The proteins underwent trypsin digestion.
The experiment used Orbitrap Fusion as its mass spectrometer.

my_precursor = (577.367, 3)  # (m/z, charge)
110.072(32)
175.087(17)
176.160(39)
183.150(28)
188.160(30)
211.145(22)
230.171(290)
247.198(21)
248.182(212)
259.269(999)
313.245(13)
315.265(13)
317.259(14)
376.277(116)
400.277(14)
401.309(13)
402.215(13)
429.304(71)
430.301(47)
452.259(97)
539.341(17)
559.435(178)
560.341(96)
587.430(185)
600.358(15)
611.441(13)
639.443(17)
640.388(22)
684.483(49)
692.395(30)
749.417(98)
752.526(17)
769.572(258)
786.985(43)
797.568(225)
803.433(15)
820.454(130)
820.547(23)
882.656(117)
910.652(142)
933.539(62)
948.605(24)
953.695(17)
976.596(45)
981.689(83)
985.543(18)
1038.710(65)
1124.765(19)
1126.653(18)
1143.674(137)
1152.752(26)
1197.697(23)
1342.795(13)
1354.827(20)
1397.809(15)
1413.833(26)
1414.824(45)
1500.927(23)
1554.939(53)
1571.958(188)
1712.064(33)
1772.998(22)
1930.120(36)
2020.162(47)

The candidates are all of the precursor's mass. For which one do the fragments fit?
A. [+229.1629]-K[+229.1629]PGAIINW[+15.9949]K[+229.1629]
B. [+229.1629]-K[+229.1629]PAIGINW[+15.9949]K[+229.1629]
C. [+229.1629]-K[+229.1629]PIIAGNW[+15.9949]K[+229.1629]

Option C. The b and y ion matches total 8 for A, 8 for B and 14 for C.

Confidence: good
Labelled peaks: y1 (376.28), y3 (692.40), y4 (749.42), y5 (820.45), y6 (933.54), y8 (1143.67), b1 (587.43), b2 (684.48), b3 (797.57), b4 (910.65), b5 (981.69), b6 (1038.71), b7 (1152.75), b8 (1354.83), y2-H2O (560.34), y5-NH3 (803.43), y5-NH3++ (402.22), y8-NH3 (1126.65), a1 (559.44), a3 (769.57), a4 (882.66), a5 (953.70), a7 (1124.77), tag ion (230.17)